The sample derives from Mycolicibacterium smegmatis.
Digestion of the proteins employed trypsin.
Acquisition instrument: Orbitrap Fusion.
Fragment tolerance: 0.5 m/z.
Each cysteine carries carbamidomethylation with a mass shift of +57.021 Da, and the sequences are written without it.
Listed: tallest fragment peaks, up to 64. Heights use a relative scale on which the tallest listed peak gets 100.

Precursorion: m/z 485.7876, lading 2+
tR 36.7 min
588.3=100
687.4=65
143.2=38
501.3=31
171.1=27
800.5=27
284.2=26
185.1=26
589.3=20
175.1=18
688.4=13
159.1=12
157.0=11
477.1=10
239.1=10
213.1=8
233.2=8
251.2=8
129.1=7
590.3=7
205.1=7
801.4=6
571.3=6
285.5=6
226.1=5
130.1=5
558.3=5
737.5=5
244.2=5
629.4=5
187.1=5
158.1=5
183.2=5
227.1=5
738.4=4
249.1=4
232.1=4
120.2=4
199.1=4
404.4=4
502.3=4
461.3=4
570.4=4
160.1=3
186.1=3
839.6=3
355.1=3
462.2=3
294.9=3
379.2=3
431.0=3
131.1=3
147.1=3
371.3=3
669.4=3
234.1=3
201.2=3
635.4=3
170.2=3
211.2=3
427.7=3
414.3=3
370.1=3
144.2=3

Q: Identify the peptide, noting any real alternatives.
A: GLLVSPQTR - 99%

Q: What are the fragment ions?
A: y1 +R (175.1), y3 +QT (404.4), y4 +P (501.3), y4²⁺ (251.2), y5 +S (588.3), y6 +V (687.4), y7 +L (800.5), b2 +GL (171.1), b3 +L (284.2), y1-H2O (157.0), y5-H2O (570.4), y5-NH3 (571.3), y6-H2O (669.4), a2 (143.2), parent-H2O²⁺ (477.1), y4+i (502.3), y5+i (589.3), y6+i (688.4), y7+i (801.4)

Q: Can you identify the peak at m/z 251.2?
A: m/z 251.2 corresponds to y4²⁺, i.e. the last 4 residues (PQTR), charge 2+.

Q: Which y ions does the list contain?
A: y1, y3, y4, y5, y6 and y7.